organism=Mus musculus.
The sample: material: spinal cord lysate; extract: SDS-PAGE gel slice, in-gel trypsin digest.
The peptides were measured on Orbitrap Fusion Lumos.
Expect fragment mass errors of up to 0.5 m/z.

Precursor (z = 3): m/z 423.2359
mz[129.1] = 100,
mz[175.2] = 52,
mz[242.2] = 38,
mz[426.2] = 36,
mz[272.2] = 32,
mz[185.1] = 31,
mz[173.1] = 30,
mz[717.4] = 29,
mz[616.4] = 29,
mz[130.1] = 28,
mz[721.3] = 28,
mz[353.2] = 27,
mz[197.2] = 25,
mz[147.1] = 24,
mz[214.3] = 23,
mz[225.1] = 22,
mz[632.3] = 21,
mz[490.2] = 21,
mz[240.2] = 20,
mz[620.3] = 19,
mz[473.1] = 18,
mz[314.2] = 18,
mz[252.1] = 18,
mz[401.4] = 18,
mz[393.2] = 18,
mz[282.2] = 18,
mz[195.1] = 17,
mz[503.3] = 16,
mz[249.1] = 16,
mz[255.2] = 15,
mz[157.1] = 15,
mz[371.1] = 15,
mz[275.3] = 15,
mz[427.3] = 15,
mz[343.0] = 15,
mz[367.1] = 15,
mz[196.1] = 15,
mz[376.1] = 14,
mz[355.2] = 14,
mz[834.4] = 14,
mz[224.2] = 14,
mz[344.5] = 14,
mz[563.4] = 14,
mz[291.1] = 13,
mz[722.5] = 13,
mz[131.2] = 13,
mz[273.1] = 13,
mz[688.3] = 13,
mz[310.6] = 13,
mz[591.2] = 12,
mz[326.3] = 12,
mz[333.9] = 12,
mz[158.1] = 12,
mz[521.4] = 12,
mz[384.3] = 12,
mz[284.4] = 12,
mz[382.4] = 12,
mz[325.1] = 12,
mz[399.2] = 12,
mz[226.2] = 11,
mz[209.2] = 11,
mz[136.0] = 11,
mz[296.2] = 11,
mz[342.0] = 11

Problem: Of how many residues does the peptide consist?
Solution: 11 residues.

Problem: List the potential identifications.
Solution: KLQLTGHAM(+15.99)PR
Posterior probability: 0.99
Runners-up: nothing close

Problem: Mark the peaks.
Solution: y1 = 175.2 | y2 = 272.2 | y4 = 490.2 | y5(2+) = 314.2 | y7(2+) = 393.2 | b2 = 242.2 | y1-H2O = 157.1 | b2-H2O = 224.2 | b2-NH3 = 225.1 | b3-NH3 = 353.2 | a2 = 214.3 | y6(2+) or y9(3+) = 343.0

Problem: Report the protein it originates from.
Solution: Stromal interaction molecule 1 (Stim1, P70302), residues 156 to 166.